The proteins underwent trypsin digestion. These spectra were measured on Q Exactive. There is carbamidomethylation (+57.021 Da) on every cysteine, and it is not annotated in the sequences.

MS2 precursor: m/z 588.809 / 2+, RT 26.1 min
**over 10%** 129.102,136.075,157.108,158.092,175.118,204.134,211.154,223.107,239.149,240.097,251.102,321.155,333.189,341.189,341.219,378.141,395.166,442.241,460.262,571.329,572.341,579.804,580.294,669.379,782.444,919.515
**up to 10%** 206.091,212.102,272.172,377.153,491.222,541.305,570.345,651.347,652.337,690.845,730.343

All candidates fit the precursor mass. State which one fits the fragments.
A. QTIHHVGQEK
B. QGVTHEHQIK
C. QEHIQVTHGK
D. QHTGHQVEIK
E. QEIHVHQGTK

C, peptide QEHIQVTHGK.

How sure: almost certain
Peak identities: 129.102 = y1-H2O, 204.134 = y2, 240.097 = b2-H2O, 341.189 = y3, 341.219 = int IQV, 377.153 = b3-H2O, 378.141 = b3-NH3, 395.166 = b3, 442.241 = y4, 460.262 = y8++, 491.222 = b4-NH3, 541.305 = y5, 579.804 = precursor-H2O++, 580.294 = precursor-NH3++, 651.347 = y6-H2O, 652.337 = y6-NH3, 669.379 = y6, 782.444 = y7, 919.515 = y8